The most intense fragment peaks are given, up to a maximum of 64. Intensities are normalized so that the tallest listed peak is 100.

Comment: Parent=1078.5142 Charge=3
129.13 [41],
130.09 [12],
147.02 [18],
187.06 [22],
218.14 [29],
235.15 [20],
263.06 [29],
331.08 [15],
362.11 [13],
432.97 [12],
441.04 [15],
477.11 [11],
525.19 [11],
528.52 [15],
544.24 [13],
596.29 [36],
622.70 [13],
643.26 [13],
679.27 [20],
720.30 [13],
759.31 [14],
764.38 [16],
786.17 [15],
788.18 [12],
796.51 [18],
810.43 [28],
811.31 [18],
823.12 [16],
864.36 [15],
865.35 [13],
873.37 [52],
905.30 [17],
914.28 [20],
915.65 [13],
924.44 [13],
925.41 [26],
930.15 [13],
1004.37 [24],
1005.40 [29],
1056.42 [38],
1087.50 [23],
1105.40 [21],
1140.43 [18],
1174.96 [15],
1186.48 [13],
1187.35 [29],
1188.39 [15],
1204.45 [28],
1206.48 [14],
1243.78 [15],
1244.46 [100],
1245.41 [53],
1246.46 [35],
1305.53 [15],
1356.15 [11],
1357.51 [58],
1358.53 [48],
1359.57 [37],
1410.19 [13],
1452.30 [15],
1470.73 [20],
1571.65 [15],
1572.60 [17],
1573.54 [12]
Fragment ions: 147.02 y1+ | 218.14 y2+ | 331.08 y3+ | 596.29 y5+ | 810.43 y7+ | 925.41 y8+ | 1056.42 y9+ | 1187.35 y10+ | 1244.46 y11+ | 622.70 y11++ | 1357.51 y12+ | 679.27 y12++ | 1470.73 y13+ | 1571.65 y14+ | 263.06 b2+ | 362.11 b3+ | 477.11 b4+ | 720.30 b6+ | 905.30 b8+ | 1004.37 b9+ | 1105.40 b10+ | 1204.45 b11+ | 1305.53 b12+ | 796.51 b15++ | 1452.30 b27++ | 129.13 y1-H2O+ | 1087.50 b10-H2O+ | 1186.48 b11-H2O+ | 873.37 b17-H2O++ | 811.31 y7+ isotope | 1188.39 y10+ isotope | 1245.41 y11+ isotope | 1358.53 y12+ isotope | 1572.60 y14+ isotope
Leading candidate: MMVDKDGQVTVTNDGATILGMMDVDHQIAK 99%
Modified residues: none
Chemical formula: C134H225N37O47S4
Error: -0.9 ppm
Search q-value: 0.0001
Source protein: T-complex protein 1 subunit epsilon (cct5.S, Q7ZTM0)
Measured neutral mass: 3232.521 Da
Order taken from the database: K5-D6, G7-Q8, N13-G15, V24-D25, H26-Q27

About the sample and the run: Source species: Xenopus laevis. Recorded for this sample: material: egg extract; extract: biotinylated H3.3 N-terminal tail peptide pull-down, streptavidin beads. Proteolysis: trypsin. Spectra were acquired by HCD fragmentation; the instrument was Orbitrap Fusion. The fragment scans are low resolution (about ±0.5 m/z).